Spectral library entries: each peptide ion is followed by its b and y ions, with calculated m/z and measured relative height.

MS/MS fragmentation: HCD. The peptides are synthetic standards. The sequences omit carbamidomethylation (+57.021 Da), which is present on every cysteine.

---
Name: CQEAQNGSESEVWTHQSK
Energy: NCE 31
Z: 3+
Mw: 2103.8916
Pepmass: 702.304
mz: [147.113, 234.145, 250.135, 289.096, 300.659, 362.203, 393.698, 418.139, 443.233, 489.176, 499.262, 551.270, 600.310, 615.791, 617.235, 687.818, 786.389, 788.299, 885.458, 1014.500, 1101.532, 1230.575, 1317.607]
rel_int: [49, 28, 2, 58, 6, 23, 9, 50, 11, 20, 41, 30, 43, 5, 5, 16, 100, 4, 37, 23, 35, 3, 9]
annotation: ["y(1)", "y(2)", "y(4)^2", "b(2)", "y(5)^2", "y(3)", "y(6)^2", "b(3)", "y(7)^2", "b(4)", "y(4)", "y(9)^2", "y(5)", "y(10)^2", "b(5)", "y(12)^2", "y(6)", "b(7)", "y(7)", "y(8)", "y(9)", "y(10)", "y(11)"]

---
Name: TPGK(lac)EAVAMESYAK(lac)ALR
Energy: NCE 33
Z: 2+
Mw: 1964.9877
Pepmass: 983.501
mz: [175.119, 199.108, 256.129, 288.203, 359.240, 456.245, 559.356, 585.288, 630.393, 656.325, 755.393, 793.457, 826.430, 880.489, 932.977, 957.471, 1009.531, 1140.572, 1211.609, 1310.677, 1381.714, 1510.757, 1710.873, 1767.895]
rel_int: [15, 7, 5, 4, 7, 23, 6, 13, 6, 13, 8, 5, 2, 22, 6, 2, 22, 43, 100, 42, 48, 39, 4, 12]
annotation: ["y(1)", "b(2)", "b(3)", "y(2)", "y(3)", "b(4)", "y(4)", "b(5)", "y(5)", "b(6)", "b(7)", "y(6)", "b(8)", "y(7)", "y(16)^2", "b(9)", "y(8)", "y(9)", "y(10)", "y(11)", "y(12)", "y(13)", "y(14)", "y(15)"]

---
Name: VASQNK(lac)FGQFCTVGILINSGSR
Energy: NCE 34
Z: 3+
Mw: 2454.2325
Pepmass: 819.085
mz: [171.113, 175.119, 258.145, 386.203, 406.204, 500.246, 516.759, 520.247, 590.293, 633.331, 700.362, 746.416, 859.500, 904.452, 916.521, 1015.589, 1032.511, 1116.637, 1179.579]
rel_int: [9, 32, 9, 4, 10, 5, 5, 33, 7, 45, 10, 49, 15, 6, 100, 18, 14, 14, 8]
annotation: ["b(2)", "y(1)", "b(3)", "b(4)", "y(4)", "b(5)", "b(9)^2", "y(5)", "b(10)^2", "y(6)", "b(6)", "y(7)", "y(8)", "b(8)", "y(9)", "y(10)", "b(9)", "y(11)", "b(10)"]

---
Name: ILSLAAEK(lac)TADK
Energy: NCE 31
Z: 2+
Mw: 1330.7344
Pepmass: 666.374
mz: [147.113, 227.175, 262.140, 314.207, 333.177, 382.195, 417.714, 427.292, 434.225, 453.232, 498.329, 509.774, 553.290, 634.341, 763.383, 834.420, 898.524, 905.457, 1018.542, 1105.573, 1185.636, 1218.658]
rel_int: [37, 78, 22, 36, 10, 3, 1, 4, 47, 4, 2, 1, 3, 35, 47, 88, 1, 95, 17, 100, 1, 8]
annotation: ["y(1)", "b(2)", "y(2)", "b(3)", "y(3)", "y(6)^2", "y(7)^2", "b(4)", "y(4)", "y(8)^2", "b(5)", "y(9)^2", "y(10)^2", "y(5)", "y(6)", "y(7)", "b(8)", "y(8)", "y(9)", "y(10)", "b(11)", "y(11)"]

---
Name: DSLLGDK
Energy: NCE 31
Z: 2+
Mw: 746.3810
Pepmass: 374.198
mz: [147.113, 203.066, 216.626, 262.140, 273.168, 316.150, 316.684, 319.161, 429.234, 432.245, 486.256, 545.329, 601.283, 632.361]
rel_int: [59, 31, 1, 18, 3, 12, 2, 67, 1, 100, 1, 60, 1, 10]
annotation: ["y(1)", "b(2)", "y(4)^2", "y(2)", "y(5)^2", "b(3)", "y(6)^2", "y(3)", "b(4)", "y(4)", "b(5)", "y(5)", "b(6)", "y(6)"]